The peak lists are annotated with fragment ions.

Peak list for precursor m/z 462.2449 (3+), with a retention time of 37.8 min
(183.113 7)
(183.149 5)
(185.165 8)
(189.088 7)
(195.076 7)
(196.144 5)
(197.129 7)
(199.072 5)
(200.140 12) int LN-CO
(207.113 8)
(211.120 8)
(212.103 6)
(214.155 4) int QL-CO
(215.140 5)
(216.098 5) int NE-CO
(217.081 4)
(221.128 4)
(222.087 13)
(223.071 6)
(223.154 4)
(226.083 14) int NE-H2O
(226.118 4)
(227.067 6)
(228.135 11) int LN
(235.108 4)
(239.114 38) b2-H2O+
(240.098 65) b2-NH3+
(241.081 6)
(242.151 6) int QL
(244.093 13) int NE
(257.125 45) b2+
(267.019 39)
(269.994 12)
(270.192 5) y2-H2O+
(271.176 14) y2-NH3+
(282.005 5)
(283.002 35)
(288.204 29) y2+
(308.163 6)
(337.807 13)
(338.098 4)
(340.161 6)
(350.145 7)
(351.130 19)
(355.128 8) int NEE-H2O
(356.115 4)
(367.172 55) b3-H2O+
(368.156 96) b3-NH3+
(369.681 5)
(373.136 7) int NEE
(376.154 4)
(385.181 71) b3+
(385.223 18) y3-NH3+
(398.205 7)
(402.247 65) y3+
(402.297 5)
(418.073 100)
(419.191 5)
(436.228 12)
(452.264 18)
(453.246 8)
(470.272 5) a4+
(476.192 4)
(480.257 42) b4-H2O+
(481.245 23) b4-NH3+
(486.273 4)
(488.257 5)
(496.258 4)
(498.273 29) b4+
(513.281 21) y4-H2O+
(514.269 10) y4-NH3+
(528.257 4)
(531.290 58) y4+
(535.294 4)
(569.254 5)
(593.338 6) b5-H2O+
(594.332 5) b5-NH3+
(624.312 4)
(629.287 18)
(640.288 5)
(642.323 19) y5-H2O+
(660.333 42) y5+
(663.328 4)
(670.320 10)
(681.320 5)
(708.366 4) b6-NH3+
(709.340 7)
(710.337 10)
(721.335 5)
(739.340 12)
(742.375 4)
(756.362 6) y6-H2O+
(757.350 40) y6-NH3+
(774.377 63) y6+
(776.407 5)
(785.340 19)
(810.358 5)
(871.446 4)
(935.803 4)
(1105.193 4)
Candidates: {"QQQLLNEENLR": "99%"}
Modifications: none
Formula: C57H97N19O21
Bond coverage: 8 of 10
Neutral mass: 1383.713 Da
Residues the ladder does not order: L10-R11

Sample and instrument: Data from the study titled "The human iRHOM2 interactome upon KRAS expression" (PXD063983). Sample source (organism): Homo sapiens. The proteins had been digested by trypsin. The mass spectrometer used was Q Exactive, with HCD as the fragmentation method.